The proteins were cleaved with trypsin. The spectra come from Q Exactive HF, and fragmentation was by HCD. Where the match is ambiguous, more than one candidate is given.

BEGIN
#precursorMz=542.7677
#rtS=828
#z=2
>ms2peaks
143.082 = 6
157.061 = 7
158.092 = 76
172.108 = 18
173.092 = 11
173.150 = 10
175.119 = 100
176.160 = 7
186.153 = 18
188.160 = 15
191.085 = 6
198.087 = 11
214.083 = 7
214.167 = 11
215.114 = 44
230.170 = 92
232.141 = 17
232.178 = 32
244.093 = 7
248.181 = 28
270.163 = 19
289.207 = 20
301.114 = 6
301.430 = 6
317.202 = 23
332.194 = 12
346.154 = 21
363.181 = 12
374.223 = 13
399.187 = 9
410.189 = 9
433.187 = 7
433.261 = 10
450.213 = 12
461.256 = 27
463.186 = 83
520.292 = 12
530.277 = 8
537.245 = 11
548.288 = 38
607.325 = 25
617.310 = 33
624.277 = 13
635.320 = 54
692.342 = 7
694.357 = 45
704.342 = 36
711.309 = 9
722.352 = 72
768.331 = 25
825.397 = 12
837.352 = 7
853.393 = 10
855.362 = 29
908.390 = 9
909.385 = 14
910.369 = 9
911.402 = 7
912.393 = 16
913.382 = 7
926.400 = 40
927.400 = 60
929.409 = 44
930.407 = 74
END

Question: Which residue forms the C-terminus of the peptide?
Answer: R = arginine.

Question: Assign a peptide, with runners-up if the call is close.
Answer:
1. [TMT6plex]-SGSSSSMGR [99%]

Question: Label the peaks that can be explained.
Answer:
y1-NH3: 158.092
y1: 175.119
y2-NH3: 215.114
whole tag: 230.170
y2: 232.141
a1: 289.207
b1: 317.202
y3-NH3: 346.154
y3: 363.181
b2: 374.223
y4-NH3: 433.187
a3: 433.261
y4: 450.213
b3: 461.256
a4: 520.292
b4-H2O: 530.277
y5: 537.245
b4: 548.288
a5: 607.325
b5-H2O: 617.310
y6: 624.277
b5: 635.320
a6: 694.357
b6-H2O: 704.342
y7: 711.309
b6: 722.352
y8: 768.331
a7: 825.397
b7: 853.393

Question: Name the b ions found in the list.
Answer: b1, b2, b3, b4, b5, b6 and b7.

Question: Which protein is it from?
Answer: Leucine zipper putative tumor suppressor 3 (Lzts3, A2AHG0), residues 312 to 320.

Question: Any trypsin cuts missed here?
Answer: No, none.